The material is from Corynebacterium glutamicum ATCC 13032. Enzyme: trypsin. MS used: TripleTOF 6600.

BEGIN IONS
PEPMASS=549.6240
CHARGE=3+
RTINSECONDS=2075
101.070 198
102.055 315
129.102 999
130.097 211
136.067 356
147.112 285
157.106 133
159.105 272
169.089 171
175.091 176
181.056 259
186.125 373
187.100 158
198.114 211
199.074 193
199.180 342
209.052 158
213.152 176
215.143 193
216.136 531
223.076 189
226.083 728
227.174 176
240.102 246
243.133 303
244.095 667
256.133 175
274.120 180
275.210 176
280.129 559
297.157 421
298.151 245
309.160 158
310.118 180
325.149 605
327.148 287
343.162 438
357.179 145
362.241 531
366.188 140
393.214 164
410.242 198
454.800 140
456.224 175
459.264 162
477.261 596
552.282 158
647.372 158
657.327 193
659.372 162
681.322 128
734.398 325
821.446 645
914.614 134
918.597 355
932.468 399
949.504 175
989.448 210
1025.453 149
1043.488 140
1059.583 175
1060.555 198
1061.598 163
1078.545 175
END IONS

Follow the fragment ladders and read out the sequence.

Given a precursor m/z of 549.6240 and a charge of 3+, the neutral mass equals 1645.850 Da.

y ladder from the C-terminus, baseline water + proton = 19.018:
y1 147.112: +128.094 = K
y2 275.210: +128.098 = K
y3 362.241: +87.031 = S
y4 477.261: +115.020 = D
y6 647.372: +170.111 = maybe A + V, or G + L/I; order not shown
y7 734.398: +87.026 = S
y8 821.446: +87.048 = S
y9 949.504: +128.058 = Q
y10 1078.545: +129.041 = E
From the last y ion up to MH+: 568.31 = unidentified residues

Series: b; read from: N-terminus; start: a proton (1.007):
b2 244.095: +243.088 = maybe D + Q, or E + N, or G + W; order not shown
b3 343.162: +99.067 = V

Across the two ladders, b 343.162 to the complement of y 1078.545: 226.16 = maybe L/I + L/I

These singly charged ions give only part of the sequence: {243.088}V{226.16}EQSS{170.111}DSKK.

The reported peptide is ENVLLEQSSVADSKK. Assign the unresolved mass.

243.088 Da is EN, whose residues add up to 243.086.
226.16 Da is LL, whose residues add up to 226.168.
170.111 Da is VA, whose residues add up to 170.106.
Peptide mass: 1645.852 Da (calculated).

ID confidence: 0.99
Fragment ions: y1-H2O (129.102) | b2-H2O (226.083) | b2 (244.095) | y8 (821.446) | b3-H2O (325.149) | y4 (477.261) | y3 (362.241) | b3 (343.162) | y9-NH3 (932.468) | y7 (734.398) | a1 (102.055) | y1 (147.112) | imm Q (101.070) | y2 (275.210) | y9 (949.504) | y10 (1078.545) | y4-H2O (459.264) | y6 (647.372)